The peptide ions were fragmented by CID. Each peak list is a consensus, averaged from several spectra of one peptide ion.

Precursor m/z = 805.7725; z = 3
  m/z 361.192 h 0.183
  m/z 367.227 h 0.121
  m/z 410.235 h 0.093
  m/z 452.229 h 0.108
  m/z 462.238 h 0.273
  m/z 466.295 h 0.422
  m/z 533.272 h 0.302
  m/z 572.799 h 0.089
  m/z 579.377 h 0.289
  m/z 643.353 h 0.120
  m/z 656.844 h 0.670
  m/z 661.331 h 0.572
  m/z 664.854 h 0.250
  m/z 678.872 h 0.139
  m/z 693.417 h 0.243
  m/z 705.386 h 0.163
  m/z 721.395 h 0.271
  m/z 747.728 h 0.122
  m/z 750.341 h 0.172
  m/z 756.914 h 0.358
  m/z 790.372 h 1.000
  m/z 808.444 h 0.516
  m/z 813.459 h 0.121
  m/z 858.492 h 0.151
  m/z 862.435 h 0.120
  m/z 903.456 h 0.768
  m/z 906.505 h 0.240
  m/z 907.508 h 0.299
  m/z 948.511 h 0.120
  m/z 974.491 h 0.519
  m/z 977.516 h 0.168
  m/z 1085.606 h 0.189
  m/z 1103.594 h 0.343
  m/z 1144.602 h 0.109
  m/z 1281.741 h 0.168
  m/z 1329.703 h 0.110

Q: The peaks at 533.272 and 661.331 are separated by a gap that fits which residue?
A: Observed difference: 128.059. Matching residue: glutamine (Q). Residue mass: 128.059.

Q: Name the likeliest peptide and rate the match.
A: GVPLVLNDPPTPAGLALEQATWR
ID confidence: 99%
Not ruled out: none

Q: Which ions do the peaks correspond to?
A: 361.192 [y2]; 462.238 [y3]; 533.272 [y4]; 661.331 [y5]; 790.372 [y6]; 903.456 [y7]; 452.229 [y7^2+]; 974.491 [y8]; 1144.602 [y10]; 572.799 [y10^2+]; 656.844 [y12^2+]; 367.227 [b4]; 466.295 [b5]; 579.377 [b6]; 693.417 [b7]; 808.444 [b8]; 1103.594 [b11]; 410.235 [internal PAGLA]

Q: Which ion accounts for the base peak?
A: m/z 790.372, ion y6, the last 6 residues (EQATWR), charge 1+.

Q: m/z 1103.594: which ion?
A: The identity of the m/z 1103.594 peak is b11: the first 11 residues (GVPLVLNDPPT), charge 1+.

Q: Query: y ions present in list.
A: y2, y3, y4, y5, y6, y7, y8, y10 and y12.